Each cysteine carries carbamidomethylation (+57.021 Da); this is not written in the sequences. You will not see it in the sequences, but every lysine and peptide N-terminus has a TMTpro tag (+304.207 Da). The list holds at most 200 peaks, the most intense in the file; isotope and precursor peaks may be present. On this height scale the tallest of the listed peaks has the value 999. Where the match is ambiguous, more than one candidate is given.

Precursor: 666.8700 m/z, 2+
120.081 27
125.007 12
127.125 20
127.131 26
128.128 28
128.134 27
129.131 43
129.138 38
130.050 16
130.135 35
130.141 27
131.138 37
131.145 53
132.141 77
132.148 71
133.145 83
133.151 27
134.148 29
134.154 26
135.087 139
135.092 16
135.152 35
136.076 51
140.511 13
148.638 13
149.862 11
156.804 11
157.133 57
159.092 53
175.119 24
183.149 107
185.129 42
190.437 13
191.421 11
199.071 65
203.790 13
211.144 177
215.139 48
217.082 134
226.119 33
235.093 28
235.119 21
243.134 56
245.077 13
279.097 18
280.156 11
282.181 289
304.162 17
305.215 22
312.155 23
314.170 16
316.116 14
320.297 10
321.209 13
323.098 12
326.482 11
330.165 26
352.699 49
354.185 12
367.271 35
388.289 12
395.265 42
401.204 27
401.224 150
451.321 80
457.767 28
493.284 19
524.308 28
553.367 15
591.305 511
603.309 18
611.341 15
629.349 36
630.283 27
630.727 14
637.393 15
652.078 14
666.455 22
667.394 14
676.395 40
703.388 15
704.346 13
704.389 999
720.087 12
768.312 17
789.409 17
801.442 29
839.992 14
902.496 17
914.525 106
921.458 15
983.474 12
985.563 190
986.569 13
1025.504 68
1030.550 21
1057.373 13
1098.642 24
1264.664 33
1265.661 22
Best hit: GNDIPLALES, 99%
Molecular formula: C52[13C]7H98N12[15N]2O20
Precursor mass error: -0.2 ppm
Cleavages seen: 6 of 9
From protein: E3 ubiquitin-protein ligase HUWE1 (Huwe1, Q7TMY8)
Protein positions: 1719-1728
Marked peaks:
235.093 → y2
629.349 → y6
591.305 → b3
704.389 → b4
801.442 → b5
914.525 → b6
985.563 → b7
1098.642 → b8
217.082 → y2-H2O
330.165 → y3-H2O
401.204 → y4-H2O
611.341 → y6-H2O
676.395 → a4
157.133 → int. LA-CO
183.149 → int. IP-CO
185.129 → int. LA
211.144 → int. IP
215.139 → int. LE-CO
243.134 → int. LE
282.181 → int. PLA
314.170 → int. ALE
395.265 → int. IPLA
524.308 → int. PLALE
305.215 → tag ion
127.125 → tag reporter
127.131 → tag reporter
128.128 → tag reporter
128.134 → tag reporter
129.131 → tag reporter
129.138 → tag reporter
130.135 → tag reporter
130.141 → tag reporter
131.138 → tag reporter
131.145 → tag reporter
132.141 → tag reporter
132.148 → tag reporter
133.145 → tag reporter
133.151 → tag reporter
134.148 → tag reporter
134.154 → tag reporter
135.152 → tag reporter
986.569 → b7 iso1

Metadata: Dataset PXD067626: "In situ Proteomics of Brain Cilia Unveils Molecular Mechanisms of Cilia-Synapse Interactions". In terms of species, the sample is from Mus musculus. Conditions of this sample: extract: streptavidin-enriched biotinylated proteins; fraction: fraction 2. Digested with trypsin. Fragmentation was done with HCD.